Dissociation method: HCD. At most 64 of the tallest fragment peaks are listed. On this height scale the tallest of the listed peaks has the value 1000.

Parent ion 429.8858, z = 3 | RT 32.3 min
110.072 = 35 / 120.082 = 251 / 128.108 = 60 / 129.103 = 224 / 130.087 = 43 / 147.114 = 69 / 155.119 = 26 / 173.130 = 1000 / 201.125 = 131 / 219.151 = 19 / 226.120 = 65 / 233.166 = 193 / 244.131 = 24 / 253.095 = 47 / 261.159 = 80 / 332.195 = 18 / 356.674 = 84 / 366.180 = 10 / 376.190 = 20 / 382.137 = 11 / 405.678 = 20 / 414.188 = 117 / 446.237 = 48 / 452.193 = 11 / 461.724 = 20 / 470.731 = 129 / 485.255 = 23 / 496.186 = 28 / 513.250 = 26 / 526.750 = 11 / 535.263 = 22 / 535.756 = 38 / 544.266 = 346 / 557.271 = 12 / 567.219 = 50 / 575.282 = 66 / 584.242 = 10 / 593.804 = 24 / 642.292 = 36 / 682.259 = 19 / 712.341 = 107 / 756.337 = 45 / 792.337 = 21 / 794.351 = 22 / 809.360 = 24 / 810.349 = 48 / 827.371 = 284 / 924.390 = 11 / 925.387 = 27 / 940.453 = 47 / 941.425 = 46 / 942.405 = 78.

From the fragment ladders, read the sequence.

The neutral mass of the precursor (m/z 429.8858, 3+) is 1286.636 Da.

y-ion series, C-terminus onward, starting at 19.018 (water plus a proton):
y1 147.114: +128.096 = K
y2 261.159: +114.045 = N
y3 332.195: +71.036 = A
y4 446.237: +114.042 = N
y5 575.282: +129.045 = E
y6 712.341: +137.059 = H
y7 827.371: +115.030 = D
y8 940.453: +113.082 = L/I
Remaining mass between the last y ion and MH+: 347.19 = an open gap

Combined: [347.19]LDHENANK. These steps give only the mass of each gap. Any L could be I.

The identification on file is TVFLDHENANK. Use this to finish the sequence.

347.19: TVF, 347.185 by calculation
The whole peptide comes to 1286.626 Da, against 1286.636 measured.

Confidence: almost certain, 99%
Peak assignments:
immonium H	110.072
immonium F	120.082
y1-H2O	129.103
y1-NH3	130.087
y1	147.114
a2	173.130
b2	201.125
y2-NH3	244.131
int DH	253.095
y2	261.159
y3	332.195
y6^2+	356.674
int LDH	366.180
int FLD	376.190
int DHE	382.137
y7-NH3^2+	405.678
y7^2+	414.188
y4	446.237
int HENA	452.193
y8-H2O^2+	461.724
y8^2+	470.731
int FLDH	513.250
y9-H2O^2+	535.263
y9-NH3^2+	535.756
y9^2+	544.266
y5-H2O	557.271
y5	575.282
y10^2+	593.804
y6	712.341
y7-H2O	809.360
y7-NH3	810.349
y7	827.371
y8	940.453